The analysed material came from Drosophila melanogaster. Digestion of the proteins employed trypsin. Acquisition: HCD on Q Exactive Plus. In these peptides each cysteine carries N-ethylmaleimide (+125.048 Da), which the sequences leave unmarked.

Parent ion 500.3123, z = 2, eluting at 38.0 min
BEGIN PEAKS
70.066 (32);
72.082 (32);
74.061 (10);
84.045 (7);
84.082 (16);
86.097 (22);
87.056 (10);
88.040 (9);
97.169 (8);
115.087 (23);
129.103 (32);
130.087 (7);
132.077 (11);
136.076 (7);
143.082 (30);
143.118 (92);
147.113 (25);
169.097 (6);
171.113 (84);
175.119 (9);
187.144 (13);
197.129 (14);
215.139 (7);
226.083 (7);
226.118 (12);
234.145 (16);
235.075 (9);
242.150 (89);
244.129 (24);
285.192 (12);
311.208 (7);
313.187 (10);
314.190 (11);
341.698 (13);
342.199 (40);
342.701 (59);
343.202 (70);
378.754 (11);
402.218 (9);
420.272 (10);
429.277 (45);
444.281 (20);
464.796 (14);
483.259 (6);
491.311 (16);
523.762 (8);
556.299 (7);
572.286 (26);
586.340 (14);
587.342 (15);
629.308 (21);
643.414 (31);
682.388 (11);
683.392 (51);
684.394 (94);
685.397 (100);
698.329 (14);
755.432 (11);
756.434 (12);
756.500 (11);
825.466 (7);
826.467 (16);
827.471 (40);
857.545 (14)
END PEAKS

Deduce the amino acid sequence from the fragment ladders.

For precursor m/z 500.3123 and charge 2+: neutral mass 998.610 Da.

Starting from water plus a proton (19.018), the y series reads from the C-terminus:
y1 147.113: +128.095 = K
y2 234.145: +87.032 = S
y4 444.281: +210.136 = a gap that fits L/I + P (order open)
y6 643.414: +199.133 = a gap that fits A + K (order open)
y7 756.500: +113.086 = L/I
y8 857.545: +101.045 = T
Delta (MH+ - last y): 142.07 = tentatively A + A

Starting from a proton (1.007), the b series reads from the N-terminus:
b2 143.082: +142.075 = tentatively A + A
b3 244.129: +101.047 = T

These singly charged ions give only part of the sequence: <gap 142.075>TL<gap 199.133><gap 210.136>SK. Any L could be I.

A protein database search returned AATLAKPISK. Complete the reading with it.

- AA: calculated 142.074, observed 142.075
- AK: calculated 199.132, observed 199.133
- PI: calculated 210.137, observed 210.136
Its calculated mass is 998.612 Da, and the precursor gives 998.610.

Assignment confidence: 99%
Identified fragments: [(429.277, "y8^2"), (129.103, "y1-18"), (70.066, "Imm-P"), (643.414, "y6"), (143.082, "b2"), (147.113, "y1"), (244.129, "b3"), (115.087, "a2"), (86.097, "Imm-L/I"), (444.281, "y4"), (84.082, "Imm-K-17"), (491.311, "p-18^2"), (234.145, "y2"), (857.545, "y8"), (464.796, "y9^2"), (226.118, "b3-18"), (756.500, "y7"), (378.754, "y7^2"), (74.061, "Imm-T"), (420.272, "y8-18^2"), (130.087, "y1-17")]